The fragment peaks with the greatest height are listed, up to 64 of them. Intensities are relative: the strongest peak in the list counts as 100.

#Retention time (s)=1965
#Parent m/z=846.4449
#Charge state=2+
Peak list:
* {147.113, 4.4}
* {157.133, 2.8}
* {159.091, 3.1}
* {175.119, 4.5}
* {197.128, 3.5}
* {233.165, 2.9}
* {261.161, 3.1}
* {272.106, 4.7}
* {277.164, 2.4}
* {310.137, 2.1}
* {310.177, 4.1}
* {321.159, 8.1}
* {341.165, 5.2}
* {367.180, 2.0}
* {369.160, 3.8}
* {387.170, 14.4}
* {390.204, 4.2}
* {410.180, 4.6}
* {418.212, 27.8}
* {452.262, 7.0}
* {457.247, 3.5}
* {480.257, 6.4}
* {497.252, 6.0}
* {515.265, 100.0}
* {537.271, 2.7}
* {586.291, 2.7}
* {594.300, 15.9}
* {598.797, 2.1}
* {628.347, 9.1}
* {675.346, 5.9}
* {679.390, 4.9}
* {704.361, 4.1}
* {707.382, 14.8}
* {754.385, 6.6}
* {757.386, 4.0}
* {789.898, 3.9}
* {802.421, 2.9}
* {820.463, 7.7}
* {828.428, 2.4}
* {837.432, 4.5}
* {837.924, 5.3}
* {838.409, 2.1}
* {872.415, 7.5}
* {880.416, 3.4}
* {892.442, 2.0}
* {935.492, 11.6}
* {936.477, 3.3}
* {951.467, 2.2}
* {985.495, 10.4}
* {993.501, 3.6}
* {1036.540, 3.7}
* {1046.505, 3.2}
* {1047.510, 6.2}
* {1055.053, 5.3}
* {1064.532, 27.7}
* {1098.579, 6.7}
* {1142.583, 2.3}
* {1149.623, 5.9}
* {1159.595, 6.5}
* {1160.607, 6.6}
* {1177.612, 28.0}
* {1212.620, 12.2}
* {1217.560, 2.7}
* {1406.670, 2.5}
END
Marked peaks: 147.113 [y1], 321.159 [y2], 418.212 [y3], 515.265 [y4], 628.347 [y5], 757.386 [y6], 872.415 [y7], 985.495 [y8], 1098.579 [y9], 1212.620 [y10], 675.346 [y11²⁺], 754.385 [y13²⁺], 789.898 [y14²⁺], 480.257 [b5], 594.300 [b6], 707.382 [b7], 820.463 [b8], 935.492 [b9], 1064.532 [b10], 1177.612 [b11], 497.252 [y4-H2O], 1047.510 [b10-NH3], 1159.595 [b11-H2O], 1160.607 [b11-NH3], 157.133 [a2], 452.262 [a5], 679.390 [a7], 1036.540 [a10], 1149.623 [a11], 837.432 [precursor-H2O²⁺], 837.924 [precursor-NH3²⁺], 272.106 [internal-PC[+71.0371]], 369.160 [internal-PPC[+71.0371]], 410.180 [internal-TGHN]
Proposed sequence: IATGHNIIDELPPC[+71.0371]K - 0.90
Modifications: propionamide on C14
Molecular formula: C74H122N20O23S
Theoretical neutral mass: 1690.8712 Da
Mass error: +2.4 ppm
Explained intensity: 79%
Backbone bonds with an ion: 13 of 14
Organism: Homo sapiens
Residues the ladder does not order: T3-G4

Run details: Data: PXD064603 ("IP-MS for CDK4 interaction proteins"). Sample from Homo sapiens. Recorded for this sample: strain: HEK-293T; material: cells; genotype: Flag empty vector; treatment: anti-Flag immunoprecipitation; time: 48 h after transfection; extract: Flag M2-agarose pull-down, SDS-PAGE. Peptides were generated by digestion with trypsin. Data were collected with HCD fragmentation on Orbitrap Fusion Lumos.